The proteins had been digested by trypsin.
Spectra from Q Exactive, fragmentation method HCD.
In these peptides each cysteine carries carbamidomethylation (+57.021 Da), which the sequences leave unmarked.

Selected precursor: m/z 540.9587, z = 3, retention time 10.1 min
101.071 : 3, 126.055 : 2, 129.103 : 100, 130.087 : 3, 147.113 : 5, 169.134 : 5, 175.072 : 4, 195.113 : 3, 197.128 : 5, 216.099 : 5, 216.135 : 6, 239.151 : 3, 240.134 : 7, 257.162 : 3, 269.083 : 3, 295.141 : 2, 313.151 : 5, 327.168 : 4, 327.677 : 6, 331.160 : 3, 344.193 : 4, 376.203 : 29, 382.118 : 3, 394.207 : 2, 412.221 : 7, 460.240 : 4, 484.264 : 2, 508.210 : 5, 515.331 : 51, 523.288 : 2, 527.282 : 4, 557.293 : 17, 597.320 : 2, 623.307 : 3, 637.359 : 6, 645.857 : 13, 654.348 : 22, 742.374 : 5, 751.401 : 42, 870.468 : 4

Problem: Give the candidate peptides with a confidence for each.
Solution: DSKPVSQKPPPPSEK
Est. probability: 99%

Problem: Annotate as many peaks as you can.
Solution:
mz,ion
101.071,imm(Q)
129.103,y1-H2O
130.087,y1-NH3
147.113,y1
169.134,internal-PV-CO
175.072,a2
195.113,internal-PP
197.128,internal-PV
216.099,internal-SQ
216.135,internal-SK
257.162,internal-QK
313.151,b3-H2O
327.677,y6++
331.160,b3
344.193,internal-SQK
376.203,y7++
412.221,internal-PVSQ
460.240,y4
484.264,b9++
527.282,b5
557.293,y5
645.857,y12++
654.348,y6
742.374,b7
751.401,y7
870.468,b8

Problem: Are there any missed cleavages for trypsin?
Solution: No missed sites.

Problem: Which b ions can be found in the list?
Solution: b3, b5, b7, b8 and b9.